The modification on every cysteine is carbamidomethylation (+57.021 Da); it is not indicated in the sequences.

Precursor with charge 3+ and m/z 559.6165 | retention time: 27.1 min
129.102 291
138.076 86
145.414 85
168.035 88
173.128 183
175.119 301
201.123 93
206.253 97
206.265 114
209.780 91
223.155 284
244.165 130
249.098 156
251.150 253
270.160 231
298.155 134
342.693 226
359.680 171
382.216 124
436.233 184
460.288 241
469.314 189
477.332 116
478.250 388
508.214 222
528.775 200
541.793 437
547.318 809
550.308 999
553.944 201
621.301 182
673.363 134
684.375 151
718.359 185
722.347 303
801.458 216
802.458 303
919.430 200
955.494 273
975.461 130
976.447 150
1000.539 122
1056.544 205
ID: (ac)-AEQHITPSSHSALTR
Chance of being right: 0.99
Bond coverage: 8 of 14
Order taken from the database: A1-Q3, P7-S9, A12-T14
Annotation:
129.102 291 unassigned
138.076 86 unassigned
145.414 85 unassigned
168.035 88 unassigned
173.128 183 unassigned
175.119 301 y(1)
201.123 93 unassigned
206.253 97 unassigned
206.265 114 unassigned
209.780 91 unassigned
223.155 284 int(HI-CO)
244.165 130 unassigned
249.098 156 unassigned
251.150 253 int(HI)
270.160 231 unassigned
298.155 134 unassigned
342.693 226 y(6)(2+)
359.680 171 unassigned
382.216 124 unassigned
436.233 184 y(12)(3+)
460.288 241 y(4)
469.314 189 unassigned
477.332 116 unassigned
478.250 388 y(9)(2+)
508.214 222 b(4)
528.775 200 y(10)(2+)
541.793 437 unassigned
547.318 809 y(5)
550.308 999 unassigned
553.944 201 precursor-NH3(3+)
621.301 182 b(5)
673.363 134 unassigned
684.375 151 y(6)
718.359 185 unassigned
722.347 303 b(6)
801.458 216 unassigned
802.458 303 unassigned
919.430 200 unassigned
955.494 273 y(9)
975.461 130 b(9)-H2O
976.447 150 unassigned
1000.539 122 unassigned
1056.544 205 y(10)

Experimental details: Protease: trypsin. Mass spectrometer used: Orbitrap Fusion.